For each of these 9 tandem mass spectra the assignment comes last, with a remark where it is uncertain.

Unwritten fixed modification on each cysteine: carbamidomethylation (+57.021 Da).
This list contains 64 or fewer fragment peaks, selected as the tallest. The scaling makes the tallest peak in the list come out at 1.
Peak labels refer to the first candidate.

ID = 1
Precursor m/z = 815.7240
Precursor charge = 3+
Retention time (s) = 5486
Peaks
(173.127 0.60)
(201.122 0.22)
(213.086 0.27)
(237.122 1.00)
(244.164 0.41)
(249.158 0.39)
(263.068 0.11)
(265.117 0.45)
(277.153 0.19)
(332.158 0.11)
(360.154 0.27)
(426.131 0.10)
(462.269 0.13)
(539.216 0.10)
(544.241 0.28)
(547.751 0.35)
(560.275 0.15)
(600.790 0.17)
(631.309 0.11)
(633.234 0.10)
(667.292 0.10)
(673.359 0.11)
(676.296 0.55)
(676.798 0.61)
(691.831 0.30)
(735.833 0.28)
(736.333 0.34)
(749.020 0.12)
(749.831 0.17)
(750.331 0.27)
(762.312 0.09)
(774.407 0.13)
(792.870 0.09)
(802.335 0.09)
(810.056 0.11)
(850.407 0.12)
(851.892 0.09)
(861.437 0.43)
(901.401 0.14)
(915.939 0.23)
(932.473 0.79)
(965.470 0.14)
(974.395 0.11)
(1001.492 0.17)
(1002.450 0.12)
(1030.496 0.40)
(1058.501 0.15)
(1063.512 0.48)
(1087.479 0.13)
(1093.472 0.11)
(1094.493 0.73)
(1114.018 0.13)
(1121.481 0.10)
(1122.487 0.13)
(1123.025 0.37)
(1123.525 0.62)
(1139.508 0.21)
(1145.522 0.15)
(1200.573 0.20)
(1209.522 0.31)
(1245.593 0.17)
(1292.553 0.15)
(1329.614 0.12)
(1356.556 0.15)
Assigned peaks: y5 = 560.275, y6 = 673.359, y7 = 774.407, y8 = 861.437, y9 = 932.473, y10 = 1063.512, y11 = 1200.573, y11²⁺ = 600.790, y12 = 1329.614, y15²⁺ = 851.892, y16²⁺ = 915.939, y17²⁺ = 965.470, y19²⁺ = 1058.501, y20²⁺ = 1123.025, y20³⁺ = 749.020, b2 = 201.122, b11 = 1245.593, b12²⁺ = 691.831, b14²⁺ = 792.870, y20-H2O²⁺ = 1114.018, a2 = 173.127, precursor-NH3³⁺ = 810.056, y20²⁺ isotope = 1123.525
Candidate: TVEDAVKEMLEHMASTLAQGER, high
Calculated monoisotopic mass: 2444.1676 Da | Observed mass: 2444.150 Da

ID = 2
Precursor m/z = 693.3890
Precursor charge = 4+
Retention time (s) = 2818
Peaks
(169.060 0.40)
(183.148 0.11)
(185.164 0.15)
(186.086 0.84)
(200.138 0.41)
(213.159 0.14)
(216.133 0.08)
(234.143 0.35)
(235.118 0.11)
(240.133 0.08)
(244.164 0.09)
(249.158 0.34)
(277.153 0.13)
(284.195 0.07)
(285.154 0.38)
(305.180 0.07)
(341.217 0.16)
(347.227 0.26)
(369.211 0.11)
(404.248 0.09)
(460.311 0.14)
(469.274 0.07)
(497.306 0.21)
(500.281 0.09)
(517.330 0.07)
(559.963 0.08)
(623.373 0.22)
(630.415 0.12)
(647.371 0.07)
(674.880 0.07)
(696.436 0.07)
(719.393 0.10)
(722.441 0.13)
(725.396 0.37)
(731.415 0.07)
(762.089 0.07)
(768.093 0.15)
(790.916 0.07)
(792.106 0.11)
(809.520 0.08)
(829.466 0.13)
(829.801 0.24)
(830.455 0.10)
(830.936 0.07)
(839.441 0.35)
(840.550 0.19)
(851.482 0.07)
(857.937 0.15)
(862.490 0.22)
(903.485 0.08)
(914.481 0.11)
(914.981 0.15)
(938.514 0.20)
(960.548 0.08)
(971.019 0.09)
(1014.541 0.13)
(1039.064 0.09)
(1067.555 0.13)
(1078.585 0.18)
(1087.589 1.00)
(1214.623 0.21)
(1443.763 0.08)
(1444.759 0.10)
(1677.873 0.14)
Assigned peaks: y2 = 234.143, y3 = 347.227, y4 = 460.311, y5 = 623.373, y6 = 722.441, y7 = 851.482, y8 = 938.514, y9 = 1067.555, y10 = 1214.623, y12 = 1443.763, y13²⁺ = 790.916, y14 = 1677.873, y14²⁺ = 839.441, y14³⁺ = 559.963, y15²⁺ = 903.485, y18²⁺ = 1039.064, y19²⁺ = 1087.589, y19³⁺ = 725.396, y20³⁺ = 768.093, y22³⁺ = 829.466, y23³⁺ = 862.490, b2 = 186.086, b3 = 285.154, b5 = 469.274, y2-H2O = 216.133, y19-H2O²⁺ = 1078.585, b2-NH3 = 169.060, int. VL-CO = 185.164, int. AK = 200.138, int. VL = 213.159, int. PH = 235.118, int. YI-CO = 249.158, int. YI = 277.153, int. VLA = 284.195, int. QVL = 341.217, int. PGTI = 369.211, int. PGTIK = 497.306, y22³⁺ isotope = 829.801, y12 isotope = 1444.759
Candidate: GQVLAKPGTIKPHTKFESEVYILSK, high
Calculated monoisotopic mass: 2769.5429 Da | Observed mass: 2769.527 Da

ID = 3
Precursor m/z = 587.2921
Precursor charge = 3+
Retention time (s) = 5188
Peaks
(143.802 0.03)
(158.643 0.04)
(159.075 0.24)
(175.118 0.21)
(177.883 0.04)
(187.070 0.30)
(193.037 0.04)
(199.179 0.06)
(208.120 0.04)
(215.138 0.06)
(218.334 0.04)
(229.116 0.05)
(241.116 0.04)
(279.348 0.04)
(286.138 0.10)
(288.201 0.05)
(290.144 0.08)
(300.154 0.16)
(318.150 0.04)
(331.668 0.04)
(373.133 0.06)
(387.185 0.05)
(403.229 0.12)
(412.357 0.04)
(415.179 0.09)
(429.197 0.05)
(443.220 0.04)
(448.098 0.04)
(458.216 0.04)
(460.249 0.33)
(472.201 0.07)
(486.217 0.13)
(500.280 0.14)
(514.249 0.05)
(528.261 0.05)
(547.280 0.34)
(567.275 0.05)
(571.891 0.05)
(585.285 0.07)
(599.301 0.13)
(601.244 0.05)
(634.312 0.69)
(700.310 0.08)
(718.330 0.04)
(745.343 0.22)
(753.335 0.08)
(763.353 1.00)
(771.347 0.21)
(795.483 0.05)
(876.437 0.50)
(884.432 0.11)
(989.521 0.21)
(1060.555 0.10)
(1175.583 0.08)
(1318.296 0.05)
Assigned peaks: y1 = 175.118, y2 = 290.144, y3 = 403.229, y4 = 460.249, y5 = 547.280, y6 = 634.312, y7 = 763.353, y8 = 876.437, y9 = 989.521, y10 = 1060.555, y11 = 1175.583, b2 = 187.070, b3 = 286.138, b5 = 472.201, b6 = 585.285, b7 = 700.310, b8 = 771.347, b9 = 884.432, y4-NH3 = 443.220, y7-H2O = 745.343, b6-H2O = 567.275, b8-H2O = 753.335, a2 = 159.075, int. LD = 229.116, int. GEL = 300.154, int. GELD = 415.179, int. ELDA = 429.197
Candidate: DAVGELDALIESSGIDR, high
Calculated monoisotopic mass: 1758.8636 Da | Observed mass: 1758.854 Da

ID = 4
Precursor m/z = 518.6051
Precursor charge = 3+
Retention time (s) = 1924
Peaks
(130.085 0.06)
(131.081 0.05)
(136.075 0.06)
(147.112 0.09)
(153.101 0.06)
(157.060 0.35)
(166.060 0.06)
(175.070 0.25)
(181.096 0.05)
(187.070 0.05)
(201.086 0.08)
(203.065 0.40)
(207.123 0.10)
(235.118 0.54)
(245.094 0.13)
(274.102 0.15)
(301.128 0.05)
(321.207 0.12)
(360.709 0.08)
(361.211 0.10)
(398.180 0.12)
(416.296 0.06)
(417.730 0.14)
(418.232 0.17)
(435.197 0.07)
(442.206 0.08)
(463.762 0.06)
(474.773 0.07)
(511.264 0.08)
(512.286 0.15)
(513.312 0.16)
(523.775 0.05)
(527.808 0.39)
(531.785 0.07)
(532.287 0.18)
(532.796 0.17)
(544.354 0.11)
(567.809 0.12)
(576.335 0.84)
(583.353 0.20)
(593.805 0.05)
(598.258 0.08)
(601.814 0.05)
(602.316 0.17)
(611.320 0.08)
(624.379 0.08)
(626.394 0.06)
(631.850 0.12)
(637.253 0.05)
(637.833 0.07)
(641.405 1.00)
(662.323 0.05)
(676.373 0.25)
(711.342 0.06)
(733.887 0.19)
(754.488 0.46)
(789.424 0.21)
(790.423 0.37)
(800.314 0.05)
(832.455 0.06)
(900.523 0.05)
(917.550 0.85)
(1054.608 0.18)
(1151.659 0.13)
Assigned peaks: y1 = 147.112, y3 = 416.296, y4 = 544.354, y5 = 641.405, y5²⁺ = 321.207, y6 = 754.488, y7 = 917.550, y8 = 1054.608, y8²⁺ = 527.808, y9 = 1151.659, y9²⁺ = 576.335, y11²⁺ = 676.373, y12²⁺ = 733.887, b2 = 203.065, b3 = 274.102, b6 = 637.253, b7 = 800.314, y1-NH3 = 130.085, y5-NH3 = 624.379, y7-NH3 = 900.523, y10-H2O²⁺ = 631.850, a2 = 175.070, int. DA = 187.070, int. AE = 201.086, int. PH-CO = 207.123, int. PH = 235.118, int. HY = 301.128, int. PHY = 398.180, int. AEPH = 435.197, int. PHYL = 511.264, immonium Y = 136.075
Candidate: SDAEPHYLPQLRK, high
Calculated monoisotopic mass: 1552.7998 Da | Observed mass: 1552.793 Da

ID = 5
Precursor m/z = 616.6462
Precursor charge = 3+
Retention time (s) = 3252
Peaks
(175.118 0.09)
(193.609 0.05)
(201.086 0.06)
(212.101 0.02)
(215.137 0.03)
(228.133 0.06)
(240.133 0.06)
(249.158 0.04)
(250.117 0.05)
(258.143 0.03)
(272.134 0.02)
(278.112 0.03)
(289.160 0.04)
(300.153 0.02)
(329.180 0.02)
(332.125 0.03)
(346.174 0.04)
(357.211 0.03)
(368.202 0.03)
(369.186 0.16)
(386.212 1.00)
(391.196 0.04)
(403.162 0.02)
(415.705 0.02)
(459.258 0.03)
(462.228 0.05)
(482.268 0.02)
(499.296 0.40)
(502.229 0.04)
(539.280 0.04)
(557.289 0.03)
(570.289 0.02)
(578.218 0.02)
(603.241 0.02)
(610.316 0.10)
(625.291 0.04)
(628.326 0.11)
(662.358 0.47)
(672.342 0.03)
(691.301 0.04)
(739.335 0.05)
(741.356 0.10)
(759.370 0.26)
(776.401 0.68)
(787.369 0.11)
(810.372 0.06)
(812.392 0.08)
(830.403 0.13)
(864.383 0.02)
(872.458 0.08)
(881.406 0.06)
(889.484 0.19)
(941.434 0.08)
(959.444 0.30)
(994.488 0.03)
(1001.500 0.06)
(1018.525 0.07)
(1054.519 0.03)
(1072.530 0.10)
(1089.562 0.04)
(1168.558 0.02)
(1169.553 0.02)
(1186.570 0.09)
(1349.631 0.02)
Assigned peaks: y1 = 175.118, y2 = 289.160, y3 = 386.212, y3²⁺ = 193.609, y4 = 499.296, y5 = 662.358, y6 = 776.401, y7 = 889.484, y8 = 1018.525, y9 = 1089.562, b2 = 258.143, b3 = 357.211, b5 = 557.289, b6 = 628.326, b7 = 759.370, b8 = 830.403, b8²⁺ = 415.705, b9 = 959.444, b10 = 1072.530, b11 = 1186.570, b12 = 1349.631, y2-NH3 = 272.134, y3-H2O = 368.202, y3-NH3 = 369.186, y4-NH3 = 482.268, y7-NH3 = 872.458, y8-NH3 = 1001.500, b2-H2O = 240.133, b5-H2O = 539.280, b6-H2O = 610.316, b7-H2O = 741.356, b8-H2O = 812.392, b9-H2O = 941.434, b10-H2O = 1054.519, b11-H2O = 1168.558, b11-NH3 = 1169.553, int. EA = 201.086, int. PN = 212.101, int. LN = 228.133, int. NY-CO = 250.117, int. NY = 278.112, int. VEA = 300.153, int. MAE = 332.125, int. LNY = 391.196, int. EAAM = 403.162
Candidate: EKVEAAMAELNYIPNR, high
Calculated monoisotopic mass: 1846.9247 Da | Observed mass: 1846.917 Da

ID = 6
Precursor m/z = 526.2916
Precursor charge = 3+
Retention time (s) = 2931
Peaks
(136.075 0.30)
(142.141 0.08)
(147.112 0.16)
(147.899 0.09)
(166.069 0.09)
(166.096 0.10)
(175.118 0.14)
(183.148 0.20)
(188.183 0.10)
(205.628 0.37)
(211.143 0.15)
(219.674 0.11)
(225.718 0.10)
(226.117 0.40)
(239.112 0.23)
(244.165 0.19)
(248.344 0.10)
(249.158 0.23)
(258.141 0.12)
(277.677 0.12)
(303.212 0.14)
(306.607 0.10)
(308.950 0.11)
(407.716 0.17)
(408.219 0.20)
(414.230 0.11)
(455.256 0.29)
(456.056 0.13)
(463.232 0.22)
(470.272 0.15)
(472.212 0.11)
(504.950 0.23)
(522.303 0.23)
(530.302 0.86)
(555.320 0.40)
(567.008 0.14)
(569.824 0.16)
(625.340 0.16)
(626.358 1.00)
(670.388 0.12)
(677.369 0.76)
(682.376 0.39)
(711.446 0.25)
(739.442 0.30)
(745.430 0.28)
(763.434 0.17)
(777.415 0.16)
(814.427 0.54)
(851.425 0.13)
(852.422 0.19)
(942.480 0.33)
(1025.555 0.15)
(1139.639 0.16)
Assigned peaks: y1 = 175.118, y5 = 530.302, y6 = 677.369, y7 = 814.427, y7²⁺ = 407.716, y8 = 942.480, b2 = 239.112, b5 = 522.303, b7 = 763.434, y8-NH3²⁺ = 463.232, b7-H2O = 745.430
Candidate: HTGLLLQHFGINAR, fairly high
Calculated monoisotopic mass: 1575.8634 Da | Observed mass: 1575.853 Da

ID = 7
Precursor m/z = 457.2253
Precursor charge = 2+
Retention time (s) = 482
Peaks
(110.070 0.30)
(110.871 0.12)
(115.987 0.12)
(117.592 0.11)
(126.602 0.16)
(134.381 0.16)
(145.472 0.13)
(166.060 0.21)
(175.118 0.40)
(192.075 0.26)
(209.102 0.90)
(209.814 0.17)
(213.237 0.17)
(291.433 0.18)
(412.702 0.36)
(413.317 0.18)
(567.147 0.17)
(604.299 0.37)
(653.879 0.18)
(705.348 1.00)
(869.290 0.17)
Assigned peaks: no ion series assigned
Candidate: unknown
Observed mass: 912.436 Da

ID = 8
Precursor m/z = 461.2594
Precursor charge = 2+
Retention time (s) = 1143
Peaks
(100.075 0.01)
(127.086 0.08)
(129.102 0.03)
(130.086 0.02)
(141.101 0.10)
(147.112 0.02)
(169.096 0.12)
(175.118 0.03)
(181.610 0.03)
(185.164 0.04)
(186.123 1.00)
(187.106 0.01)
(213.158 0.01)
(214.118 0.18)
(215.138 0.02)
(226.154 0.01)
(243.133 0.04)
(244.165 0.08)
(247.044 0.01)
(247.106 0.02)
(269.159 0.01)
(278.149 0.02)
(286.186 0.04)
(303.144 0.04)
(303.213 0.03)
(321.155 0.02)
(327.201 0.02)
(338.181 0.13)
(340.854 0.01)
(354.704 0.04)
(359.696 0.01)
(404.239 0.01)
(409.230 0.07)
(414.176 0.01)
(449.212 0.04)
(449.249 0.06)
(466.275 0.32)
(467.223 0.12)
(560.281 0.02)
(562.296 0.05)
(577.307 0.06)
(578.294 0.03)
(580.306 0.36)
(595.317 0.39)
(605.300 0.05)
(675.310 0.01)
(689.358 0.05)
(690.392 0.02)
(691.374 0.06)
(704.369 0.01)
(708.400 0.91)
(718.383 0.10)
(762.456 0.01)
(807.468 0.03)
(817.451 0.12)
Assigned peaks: y1 = 147.112, y2 = 303.213, y3 = 466.275, y4 = 595.317, y5 = 708.400, y5²⁺ = 354.704, y6 = 807.468, y6²⁺ = 404.239, b2 = 214.118, b3 = 327.201, y1-H2O = 129.102, y1-NH3 = 130.086, y2-NH3 = 286.186, y3-NH3 = 449.249, y4-H2O = 577.307, y4-NH3 = 578.294, y5-H2O = 690.392, y5-NH3 = 691.374, a2 = 186.123, int. VI-CO = 185.164, int. VI = 213.158, int. IE-CO = 215.138, int. IE = 243.133, int. EYR = 449.212, int. IEYR = 562.296
Candidate: NVIEYRK, fairly high
Calculated monoisotopic mass: 920.5080 Da | Observed mass: 920.504 Da

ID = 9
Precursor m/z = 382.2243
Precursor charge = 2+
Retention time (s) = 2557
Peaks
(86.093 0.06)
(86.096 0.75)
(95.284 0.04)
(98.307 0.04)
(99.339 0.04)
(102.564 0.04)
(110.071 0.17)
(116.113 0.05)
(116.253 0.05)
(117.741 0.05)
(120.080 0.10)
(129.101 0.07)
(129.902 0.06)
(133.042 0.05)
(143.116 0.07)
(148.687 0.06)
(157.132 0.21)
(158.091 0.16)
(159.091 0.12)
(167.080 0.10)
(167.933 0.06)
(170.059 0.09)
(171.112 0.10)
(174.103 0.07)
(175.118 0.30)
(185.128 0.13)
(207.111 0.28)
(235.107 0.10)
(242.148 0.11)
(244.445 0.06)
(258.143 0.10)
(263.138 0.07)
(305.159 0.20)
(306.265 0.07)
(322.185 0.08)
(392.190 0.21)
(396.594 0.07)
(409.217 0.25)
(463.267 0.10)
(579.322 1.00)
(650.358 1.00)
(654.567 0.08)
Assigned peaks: y1 = 175.118, y2 = 322.185, y3 = 409.217, y5 = 579.322, y6 = 650.358, b2 = 185.128, b3 = 242.148, y1-NH3 = 158.091, y2-NH3 = 305.159, y3-NH3 = 392.190, a2 = 157.132, int. GL-CO = 143.116, int. GL = 171.112, int. SF-CO = 207.111, int. SF = 235.107, int. GLS = 258.143, immonium L/I = 86.096, immonium F = 120.080
Candidate: IAGLSFR, fairly high
Calculated monoisotopic mass: 762.4388 Da | Observed mass: 762.434 Da

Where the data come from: Protease used: trypsin. MS instrument: Orbitrap Fusion Lumos | fragmentation: HCD.